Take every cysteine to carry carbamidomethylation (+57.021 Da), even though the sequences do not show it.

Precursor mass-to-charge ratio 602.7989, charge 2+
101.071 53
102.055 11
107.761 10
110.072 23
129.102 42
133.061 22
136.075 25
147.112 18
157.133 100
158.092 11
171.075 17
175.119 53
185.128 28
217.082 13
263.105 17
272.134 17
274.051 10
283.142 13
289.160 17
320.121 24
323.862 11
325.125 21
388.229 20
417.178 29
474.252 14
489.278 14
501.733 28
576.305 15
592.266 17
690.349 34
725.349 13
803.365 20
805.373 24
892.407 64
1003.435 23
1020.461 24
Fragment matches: 175.12 is y1+; 289.16 is y2+; 388.23 is y3+; 489.28 is y4+; 576.31 is y5+; 690.35 is y6+; 805.37 is y7+; 892.41 is y8+; 1020.46 is y9+; 185.13 is b2+; 158.09 is y1-NH3+; 272.13 is y2-NH3+; 1003.44 is y9-NH3+; 501.73 is y9-H2O++; 157.13 is a2+; 101.07 is imm(Q)
Shortlist: {"ALQSDNSTVNR": "almost certain, 99%"}
PTMs: none; Molecular formula: C47H81N17O20; Theoretical neutral mass: 1203.5844 Da; Precursor error: -0.9 ppm; Backbone bonds with an ion: 9 of 10; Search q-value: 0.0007; Order taken from the database: A1-L2

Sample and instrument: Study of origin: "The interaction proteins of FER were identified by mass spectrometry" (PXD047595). Sample from Arabidopsis thaliana. Sample details: genotype: FER-GFP transgenic; treatment: FER-GFP pull-down. Peptides were produced with trypsin as the protease. For these measurements the instrument was Q Exactive Plus and fragmentation was done by HCD.